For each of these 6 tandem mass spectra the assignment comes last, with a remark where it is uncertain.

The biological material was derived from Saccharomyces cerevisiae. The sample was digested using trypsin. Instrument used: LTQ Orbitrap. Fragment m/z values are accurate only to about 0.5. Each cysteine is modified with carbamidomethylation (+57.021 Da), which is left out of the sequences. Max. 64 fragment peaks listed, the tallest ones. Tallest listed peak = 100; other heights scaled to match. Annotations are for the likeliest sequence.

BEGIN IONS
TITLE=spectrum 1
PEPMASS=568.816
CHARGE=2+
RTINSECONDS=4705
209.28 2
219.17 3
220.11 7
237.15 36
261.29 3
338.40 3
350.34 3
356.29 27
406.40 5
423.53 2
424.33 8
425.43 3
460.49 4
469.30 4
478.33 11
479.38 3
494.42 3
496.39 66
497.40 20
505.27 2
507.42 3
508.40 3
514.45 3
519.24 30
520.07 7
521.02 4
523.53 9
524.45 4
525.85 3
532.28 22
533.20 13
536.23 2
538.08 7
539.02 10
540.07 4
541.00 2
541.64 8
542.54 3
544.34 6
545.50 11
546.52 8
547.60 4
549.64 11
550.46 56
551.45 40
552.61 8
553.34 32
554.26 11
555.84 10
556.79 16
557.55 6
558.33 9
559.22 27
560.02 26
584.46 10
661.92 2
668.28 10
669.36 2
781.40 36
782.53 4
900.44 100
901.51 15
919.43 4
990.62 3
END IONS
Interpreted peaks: 559.22 [y5], 900.44 [y8 +LID], 519.24 [y9^2+ +H], 237.15 [b2 +VH], 350.34 [b3 +L], 219.17 [b2-H2O], 901.51 [y8 M+1]
Possible identities: {"VHLIDFGMAK[Label:13C(6)]": 0.95}
Explained intensity: 26%
Order not fixed by the main ion series: I4-D5, F6-K10

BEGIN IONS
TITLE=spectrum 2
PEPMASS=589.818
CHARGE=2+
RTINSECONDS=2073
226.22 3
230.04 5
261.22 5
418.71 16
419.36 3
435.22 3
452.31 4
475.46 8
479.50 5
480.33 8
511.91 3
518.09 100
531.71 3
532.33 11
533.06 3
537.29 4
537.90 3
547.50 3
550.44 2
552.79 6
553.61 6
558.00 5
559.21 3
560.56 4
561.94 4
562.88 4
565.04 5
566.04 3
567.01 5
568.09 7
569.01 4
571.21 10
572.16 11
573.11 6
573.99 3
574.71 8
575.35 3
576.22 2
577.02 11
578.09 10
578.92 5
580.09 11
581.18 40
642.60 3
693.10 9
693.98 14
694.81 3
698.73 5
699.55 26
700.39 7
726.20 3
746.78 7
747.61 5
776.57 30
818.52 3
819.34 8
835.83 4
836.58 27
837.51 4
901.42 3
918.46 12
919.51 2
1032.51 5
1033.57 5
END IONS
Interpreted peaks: 479.50 [y4], 642.60 [y5 +Y], 699.55 [y6 +G], 836.58 [y7 +H], 418.71 [y7^2+], 532.33 [y9^2+ +NI], 230.04 [b2 +DN], 480.33 [b4 +IH], 537.29 [b5 +G], 452.31 [a4], 581.18 [p-H2O^2+], 837.51 [y7 M+1]
Possible identities: {"DNIHGYLVNK[Label:13C(6)]": 0.99}
Explained intensity: 28%
Order not fixed by the main ion series: L7-K10

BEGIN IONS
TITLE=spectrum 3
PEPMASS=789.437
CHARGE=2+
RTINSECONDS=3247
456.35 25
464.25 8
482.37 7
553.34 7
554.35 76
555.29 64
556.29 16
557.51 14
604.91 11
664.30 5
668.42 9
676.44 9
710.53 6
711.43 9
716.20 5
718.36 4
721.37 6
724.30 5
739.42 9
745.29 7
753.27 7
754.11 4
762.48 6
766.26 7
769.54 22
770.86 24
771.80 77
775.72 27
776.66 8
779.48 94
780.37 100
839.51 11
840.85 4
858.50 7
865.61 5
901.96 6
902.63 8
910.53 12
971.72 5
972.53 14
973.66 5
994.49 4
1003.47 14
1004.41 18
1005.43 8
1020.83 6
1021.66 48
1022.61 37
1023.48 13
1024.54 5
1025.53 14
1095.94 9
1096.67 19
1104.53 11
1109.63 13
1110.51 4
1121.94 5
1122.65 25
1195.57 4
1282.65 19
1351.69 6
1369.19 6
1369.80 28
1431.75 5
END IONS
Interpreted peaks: 676.44 [y6], 839.51 [y7 +Y], 910.53 [y8 +A], 1025.53 [y9 +D], 1096.67 [y10 +A], 1282.65 [y12 +SV], 1369.80 [y13 +S], 482.37 [b5], 553.34 [b6 +A], 668.42 [b7 +D], 739.42 [b8 +A], 1351.69 [y13-H2O], 464.25 [b5-H2O], 721.37 [b8-H2O], 780.37 [p-H2O^2+]
Possible identities: {"AHSSVADAYLTPVIK[Label:13C(6)]": 0.99}
Explained intensity: 24%
Order not fixed by the main ion series: A1-H2, S4-V5, L10-K15

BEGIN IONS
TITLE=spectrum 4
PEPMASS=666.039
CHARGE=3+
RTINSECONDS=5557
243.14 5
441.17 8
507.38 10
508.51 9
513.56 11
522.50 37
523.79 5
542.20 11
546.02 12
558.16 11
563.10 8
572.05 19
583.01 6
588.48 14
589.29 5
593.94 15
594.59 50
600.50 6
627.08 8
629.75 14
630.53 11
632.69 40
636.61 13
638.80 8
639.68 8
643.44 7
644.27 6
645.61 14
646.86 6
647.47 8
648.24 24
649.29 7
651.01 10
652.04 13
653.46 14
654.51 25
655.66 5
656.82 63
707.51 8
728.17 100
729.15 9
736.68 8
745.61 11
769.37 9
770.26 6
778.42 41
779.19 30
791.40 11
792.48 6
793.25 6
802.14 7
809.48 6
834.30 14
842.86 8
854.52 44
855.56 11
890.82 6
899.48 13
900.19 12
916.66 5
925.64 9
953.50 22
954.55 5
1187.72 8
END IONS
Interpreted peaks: 507.38 [y4], 707.51 [y6 +AE], 854.52 [y7 +F], 953.50 [y8 +V], 546.02 [y9^2+ +H], 1187.72 [y10 +P], 594.59 [y10^2+], 629.75 [y11^2+ +A], 728.17 [y13^2+ +PV], 778.42 [y14^2+ +T], 842.86 [y15^2+ +Q], 899.48 [y16^2+ +N], 632.69 [y17^3+ +P], 441.17 [b4], 542.20 [b5 +T], 809.48 [b8 +PVA], 522.50 [b10^2+ +PH], 572.05 [b11^2+ +V], 645.61 [b12^2+ +F], 745.61 [b14^2+ +AE], 802.14 [b15^2+ +I], 791.40 [b8-H2O], 636.61 [b12-H2O^2+ or y5], 792.48 [b8-H2O M+1], 855.56 [y7 M+1], 954.55 [y8 M+1]
Possible identities: {"TPNQTPVAPHVFAEILQK[Label:13C(6)]": 0.99}
Explained intensity: 55%
Order not fixed by the main ion series: P6-V7, A13-E14, L16-K18

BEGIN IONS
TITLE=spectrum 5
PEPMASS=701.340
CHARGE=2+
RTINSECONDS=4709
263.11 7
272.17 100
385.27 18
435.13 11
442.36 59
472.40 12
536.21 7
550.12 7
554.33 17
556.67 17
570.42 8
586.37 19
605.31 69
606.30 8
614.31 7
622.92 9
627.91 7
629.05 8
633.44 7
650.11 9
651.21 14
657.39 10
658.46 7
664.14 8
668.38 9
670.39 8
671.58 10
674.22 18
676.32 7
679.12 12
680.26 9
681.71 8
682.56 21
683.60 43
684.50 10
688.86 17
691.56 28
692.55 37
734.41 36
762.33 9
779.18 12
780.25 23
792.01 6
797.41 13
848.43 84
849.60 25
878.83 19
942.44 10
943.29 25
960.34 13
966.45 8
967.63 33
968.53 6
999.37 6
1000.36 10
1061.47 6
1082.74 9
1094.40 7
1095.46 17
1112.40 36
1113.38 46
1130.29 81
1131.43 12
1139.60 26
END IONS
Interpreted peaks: none made
Possible identities: unassigned

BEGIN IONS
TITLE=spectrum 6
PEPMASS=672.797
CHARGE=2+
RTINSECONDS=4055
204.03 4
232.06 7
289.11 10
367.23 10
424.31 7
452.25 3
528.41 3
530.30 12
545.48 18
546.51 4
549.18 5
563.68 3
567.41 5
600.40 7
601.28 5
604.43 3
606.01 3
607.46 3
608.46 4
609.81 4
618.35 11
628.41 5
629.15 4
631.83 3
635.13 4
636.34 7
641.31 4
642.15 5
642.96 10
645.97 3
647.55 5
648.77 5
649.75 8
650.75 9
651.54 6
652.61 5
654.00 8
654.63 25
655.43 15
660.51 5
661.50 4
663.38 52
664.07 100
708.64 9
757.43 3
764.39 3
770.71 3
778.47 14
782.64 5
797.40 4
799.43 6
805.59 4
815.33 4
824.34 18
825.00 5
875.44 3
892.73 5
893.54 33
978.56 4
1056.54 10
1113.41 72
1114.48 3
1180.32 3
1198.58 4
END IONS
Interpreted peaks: 778.47 [y6], 893.54 [y7 +D], 1056.54 [y8 +Y], 1113.41 [y9 +G], 232.06 [b2 +CA], 289.11 [b3 +G], 452.25 [b4 +Y], 875.44 [y7-H2O], 549.18 [b5-H2O], 204.03 [a2], 664.07 [p-H2O^2+], 1114.48 [y9 M+1]
Possible identities: {"CAGYDELYGYK[Label:13C(6)]": 0.98}
Explained intensity: 42%
Order not fixed by the main ion series: C1-A2, E6-K11